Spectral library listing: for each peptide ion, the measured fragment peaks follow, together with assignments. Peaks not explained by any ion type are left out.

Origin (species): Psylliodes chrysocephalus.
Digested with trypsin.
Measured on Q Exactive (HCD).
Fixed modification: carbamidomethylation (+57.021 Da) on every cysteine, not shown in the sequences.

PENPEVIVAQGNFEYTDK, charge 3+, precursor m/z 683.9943
147.113 34 y1
341.145 37 b3
363.187 17 y3
526.249 22 y4
567.240 18 b5
666.309 100 b6
779.394 64 b7
878.458 17 b8
973.427 47 y8
1084.457 19 y9-NH3
1172.528 33 y10
Match confidence: near certain, 99%

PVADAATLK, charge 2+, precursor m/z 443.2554
70.066 79 imm. P
72.081 14 imm. V
74.061 3 imm. T
84.081 12 imm. K-NH3
86.097 36 imm. L/I
129.102 28 y1-H2O
130.086 10 y1-NH3
147.113 17 y1
169.133 100 a2
197.128 31 b2
215.139 3 TL internal
258.109 3 ADA internal
260.196 7 y2
268.166 6 b3
361.244 5 y3
383.192 5 b4
432.283 3 y4
454.228 3 b5
503.317 6 y5
525.266 3 b6
618.350 4 y6
689.382 28 y7
788.453 10 y8
Match confidence: near certain, 99%

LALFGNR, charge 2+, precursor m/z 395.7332
86.097 100 imm. L/I
120.081 9 imm. F
157.134 41 a2
175.119 6 y1
185.129 42 b2
233.165 10 LF-CO internal
247.129 1 y4 2+
261.160 3 LF internal
298.212 3 b3
303.670 4 y5 2+
329.157 2 y3-NH3
346.183 28 y3
493.252 34 y4
606.336 24 y5
677.369 9 y6
Match confidence: near certain, 98%

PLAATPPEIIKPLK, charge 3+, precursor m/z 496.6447
129.102 23 y1-H2O
130.086 12 y1-NH3
143.082 7 AA internal
147.113 20 y1
157.134 15 LA-CO internal
171.113 8 TP-CO internal
183.149 70 a2
185.128 11 LA internal
199.108 7 TP internal
211.144 36 b2
227.102 6 PE internal
242.185 5 y2-H2O
244.129 8 AAT internal
282.180 18 b3
324.156 9 PPE internal
340.186 6 PEI internal
353.218 13 b4
357.250 29 y3
436.255 20 b5-H2O
454.266 32 b5
469.307 14 y8 2+
485.345 12 y4
508.830 13 y9-H2O 2+
517.834 100 y9 2+
551.322 8 b6
568.359 7 y10 2+
598.429 13 y5
678.417 7 PPEIIK internal
711.518 10 y6
777.418 8 b8
840.558 9 y7
937.608 30 y8
1034.661 21 y9
Match confidence: near certain, 99%